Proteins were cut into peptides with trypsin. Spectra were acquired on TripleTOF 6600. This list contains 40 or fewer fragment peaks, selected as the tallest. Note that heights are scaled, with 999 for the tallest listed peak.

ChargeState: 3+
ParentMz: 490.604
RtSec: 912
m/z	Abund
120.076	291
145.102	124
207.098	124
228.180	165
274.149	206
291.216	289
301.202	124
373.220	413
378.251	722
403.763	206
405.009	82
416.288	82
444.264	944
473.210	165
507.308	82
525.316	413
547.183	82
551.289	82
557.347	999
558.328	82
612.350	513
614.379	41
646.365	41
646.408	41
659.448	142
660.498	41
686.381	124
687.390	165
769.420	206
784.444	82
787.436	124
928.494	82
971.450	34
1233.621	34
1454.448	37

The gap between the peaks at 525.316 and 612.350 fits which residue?
The spacing of 87.034 matches serine (S), whose residue mass is 87.032.

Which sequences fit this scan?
{"[iTRAQ4plex]-EVAIETASFSK[iTRAQ4plex]": 0.99}

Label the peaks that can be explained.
{"b1": 274.149, "y1": 291.216, "b2": 373.220, "y2": 378.251, "b3": 444.264, "y3-H2O": 507.308, "y3": 525.316, "b4": 557.347, "y4": 612.350, "b5": 686.381, "b6-H2O": 769.420, "y6": 784.444, "b6": 787.436}

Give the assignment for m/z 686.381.
m/z 686.381 is labelled b5, which refers to the first 5 residues (EVAIE), charge 1+.

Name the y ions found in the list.
y1, y2, y3, y4 and y6.

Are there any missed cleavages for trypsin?
Missed sites: 0.

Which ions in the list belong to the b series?
b1, b2, b3, b4, b5 and b6.